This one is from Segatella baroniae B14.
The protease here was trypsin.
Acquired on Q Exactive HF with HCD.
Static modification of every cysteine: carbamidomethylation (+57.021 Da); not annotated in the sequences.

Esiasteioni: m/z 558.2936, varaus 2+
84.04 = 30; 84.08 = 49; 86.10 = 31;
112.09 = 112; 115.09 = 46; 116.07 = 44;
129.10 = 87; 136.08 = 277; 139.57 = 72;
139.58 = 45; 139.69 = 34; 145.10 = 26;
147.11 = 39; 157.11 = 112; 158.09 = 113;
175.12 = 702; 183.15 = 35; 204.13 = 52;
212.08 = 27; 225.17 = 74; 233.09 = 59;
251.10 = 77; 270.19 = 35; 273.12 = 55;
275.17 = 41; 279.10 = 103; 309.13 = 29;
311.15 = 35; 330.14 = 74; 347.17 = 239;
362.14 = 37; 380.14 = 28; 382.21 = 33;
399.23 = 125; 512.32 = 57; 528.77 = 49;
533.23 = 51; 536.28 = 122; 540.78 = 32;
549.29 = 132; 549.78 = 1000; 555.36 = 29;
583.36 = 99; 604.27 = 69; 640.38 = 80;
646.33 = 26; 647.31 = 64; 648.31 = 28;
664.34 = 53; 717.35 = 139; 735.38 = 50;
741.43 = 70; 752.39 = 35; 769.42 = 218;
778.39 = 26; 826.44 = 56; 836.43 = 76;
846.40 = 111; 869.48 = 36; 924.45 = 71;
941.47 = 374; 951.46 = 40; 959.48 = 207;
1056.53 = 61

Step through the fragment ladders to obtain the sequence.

Precursor (2+) at m/z 558.2936: neutral mass 1114.573 Da.

The y series goes from the C-terminus, and its starting value is water plus a proton (19.018):
y1 175.12: +156.10 = R
y3 347.17: +172.05 = maybe D + G; order not shown
y ion 533.23: +186.06 = maybe W, or A + D, or E + G; order not shown
y ion 604.27: +71.04 = A
y ion 717.35: +113.08 = L/I
y ion 846.40: +129.05 = E
y ion 959.48: +113.08 = L/I
MH+ exceeds the last y ion by 156.10, corresponding to R

The b series goes from the N-terminus, and its starting value is a proton (1.007):
b2 270.19: +269.18 = maybe L/I + R; order not shown
b3 399.23: +129.04 = E
b4 512.32: +113.09 = L/I
b5 583.36: +71.04 = A
b6 640.38: +57.02 = G
b7 769.42: +129.04 = E
b8 826.44: +57.02 = G
b9 941.47: +115.03 = D
Delta mass, final b ion to full peptide (MH+ minus water): 156.10 = R

The match is RLELAGEGDR (calculated mass 1114.573 Da). Note that the steps do not separate L from I.

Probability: 0.99
Fragment annotation:
84.04 imm. E-H2O
86.10 imm. L/I
112.09 imm. R-NH3
157.11 y1-H2O
158.09 y1-NH3
175.12 y1
270.19 b2
273.12 y2-NH3
330.14 y3-NH3
347.17 y3
382.21 b3-NH3
399.23 b3
512.32 b4
533.23 y5
549.29 parent-H2O^2
549.78 parent-NH3^2
555.36 a5
583.36 b5
604.27 y6
640.38 b6
717.35 y7
741.43 a7
752.39 b7-NH3
769.42 b7
826.44 b8
846.40 y8
924.45 b9-NH3
941.47 b9
959.48 y9
Probably co-isolated: YDTAQGGFAGK/2 at m/z 557.76, with y1 147.11, y2 204.13, y3 275.17, b2 279.10, b3 380.14, y6 536.28, y7 664.34, y8 735.38, y9 836.43